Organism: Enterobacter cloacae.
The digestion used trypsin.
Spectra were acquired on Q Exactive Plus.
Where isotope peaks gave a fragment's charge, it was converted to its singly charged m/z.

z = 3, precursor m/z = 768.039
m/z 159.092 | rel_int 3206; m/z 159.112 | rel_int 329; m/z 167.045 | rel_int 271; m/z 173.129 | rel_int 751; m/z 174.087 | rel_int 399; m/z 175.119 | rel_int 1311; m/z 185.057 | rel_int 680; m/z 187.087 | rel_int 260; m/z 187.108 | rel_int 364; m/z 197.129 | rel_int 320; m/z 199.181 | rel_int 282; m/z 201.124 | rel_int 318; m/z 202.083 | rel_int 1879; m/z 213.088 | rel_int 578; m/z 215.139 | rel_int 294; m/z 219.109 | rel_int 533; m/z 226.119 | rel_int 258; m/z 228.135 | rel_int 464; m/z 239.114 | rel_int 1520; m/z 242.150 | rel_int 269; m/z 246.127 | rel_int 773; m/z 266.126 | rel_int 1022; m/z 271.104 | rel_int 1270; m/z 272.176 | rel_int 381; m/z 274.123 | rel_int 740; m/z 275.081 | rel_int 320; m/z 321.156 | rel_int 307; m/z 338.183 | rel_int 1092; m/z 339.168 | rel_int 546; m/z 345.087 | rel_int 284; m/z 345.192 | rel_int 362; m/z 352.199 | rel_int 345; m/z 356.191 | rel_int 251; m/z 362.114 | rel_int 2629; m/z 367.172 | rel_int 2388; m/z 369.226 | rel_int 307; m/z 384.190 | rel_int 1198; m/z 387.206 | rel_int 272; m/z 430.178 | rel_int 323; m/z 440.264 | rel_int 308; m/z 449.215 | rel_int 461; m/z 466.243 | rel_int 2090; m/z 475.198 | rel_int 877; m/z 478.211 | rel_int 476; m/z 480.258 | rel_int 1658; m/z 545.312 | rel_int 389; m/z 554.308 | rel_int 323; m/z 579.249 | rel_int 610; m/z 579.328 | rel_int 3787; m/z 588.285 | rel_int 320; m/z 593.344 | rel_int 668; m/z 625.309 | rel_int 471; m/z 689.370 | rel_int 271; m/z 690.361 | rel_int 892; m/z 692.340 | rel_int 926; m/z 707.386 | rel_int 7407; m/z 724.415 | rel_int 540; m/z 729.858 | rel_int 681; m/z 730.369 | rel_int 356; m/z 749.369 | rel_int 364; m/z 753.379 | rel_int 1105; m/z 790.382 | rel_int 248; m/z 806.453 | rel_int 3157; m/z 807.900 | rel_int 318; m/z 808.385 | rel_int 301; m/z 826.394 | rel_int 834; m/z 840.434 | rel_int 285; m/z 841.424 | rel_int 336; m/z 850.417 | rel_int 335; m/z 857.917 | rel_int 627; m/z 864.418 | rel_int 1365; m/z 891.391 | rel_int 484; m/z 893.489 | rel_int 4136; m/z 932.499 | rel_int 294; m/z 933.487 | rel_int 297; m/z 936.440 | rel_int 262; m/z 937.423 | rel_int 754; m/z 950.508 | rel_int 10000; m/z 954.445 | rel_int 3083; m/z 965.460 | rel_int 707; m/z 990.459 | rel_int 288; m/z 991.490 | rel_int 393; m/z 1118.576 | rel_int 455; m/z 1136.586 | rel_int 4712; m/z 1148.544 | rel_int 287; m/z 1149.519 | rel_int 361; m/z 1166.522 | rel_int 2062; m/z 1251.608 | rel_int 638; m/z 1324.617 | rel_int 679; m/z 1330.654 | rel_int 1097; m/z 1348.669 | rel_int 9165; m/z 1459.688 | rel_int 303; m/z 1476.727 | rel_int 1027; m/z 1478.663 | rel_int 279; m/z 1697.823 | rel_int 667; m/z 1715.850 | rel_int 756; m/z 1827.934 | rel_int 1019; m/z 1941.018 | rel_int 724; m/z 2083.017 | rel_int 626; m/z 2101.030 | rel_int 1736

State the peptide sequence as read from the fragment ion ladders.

The neutral mass calculated from the precursor m/z 768.039 and charge 3+ is 2301.095 Da.

y fragments, read from the C-terminus, starting with one water and one proton (19.018):
y1 175.119: +156.101 = R
y2 338.183: +163.064 = Y
y3 466.243: +128.060 = Q
y4 579.328: +113.085 = L/I
y5 707.386: +128.058 = Q
y6 806.453: +99.067 = V
y7 893.489: +87.036 = S
y8 950.508: +57.019 = G
y9 1136.586: +186.078 = W
y10 1251.608: +115.022 = D
y11 1348.669: +97.061 = P
y12 1476.727: +128.058 = Q
y? 1827.934: +351.207 = an unresolved gap
y? 1941.018: +113.084 = L/I
y? 2101.030: +160.012 = C(+57.02)
From: last y ion; to: whole peptide (MH+); difference: 201.07 = tentatively N + S, order unknown

b ladder from the N-terminus, baseline proton = 1.007:
b2 202.083: +201.076 = tentatively N + S, order unknown
b3 362.114: +160.031 = C(+57.02)
b4 475.198: +113.084 = L/I
b5 588.285: +113.087 = L/I
b7 826.394: +238.109 = tentatively H + T, order unknown
b8 954.445: +128.051 = Q
b10 1166.522: +212.077 = tentatively D + P, order unknown

Result: [201.076]C[+57.0215]LL[238.109]QPDWGSVQLQYR, incomplete where a mass is shown. L stands for leucine or isoleucine, which have the same mass.

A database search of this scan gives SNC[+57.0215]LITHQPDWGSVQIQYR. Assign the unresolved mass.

Gap 201.076 -> SN (201.075)
Gap 238.109 -> TH (238.107)
The whole peptide comes to 2301.096 Da, against 2301.095 measured.

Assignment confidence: very strong, 99%
Fragment ions:
ion	m/z
y8	950.508
y11	1348.669
y5	707.386
y9	1136.586
y7	893.489
y4	579.328
imm(W)	159.092
y6	806.453
b8	954.445
b3	362.114
internal THQ	367.172
y3	466.243
b10	1166.522
b2	202.083
y17	2101.030
internal ITHQ	480.258
internal TH	239.114
y1	175.119
y11-18	1330.654
y2	338.183
y12	1476.727
internal HQ	266.126
y15	1827.934
y5-17	690.361
b4	475.198
b7	826.394
internal C[+57.0215]L-28	246.127
b8-17	937.423
internal C[+57.0215]L	274.123
y16	1941.018
y12-18^2	729.858
b2-17	185.057
y14-17	1697.823
y10	1251.608
y14^2	857.917
y17-18	2083.017
internal PD	213.088
internal VQ	228.135
y3-17	449.215
y9-18	1118.576
a2	174.087
internal SV	187.108
internal ITH	352.199
internal SV-28	159.112
internal IT-18	197.129
b5	588.285
internal NC[+57.0215]	275.081
y2-17	321.156
y12-17	1459.688
b7-18	808.385
y8-17	933.487
internal IT	215.139
y8-18	932.499
b3-17	345.087
b13-18	1478.663
internal C[+57.0215]LI	387.206
internal QI	242.150
b8-18	936.440
internal QP	226.119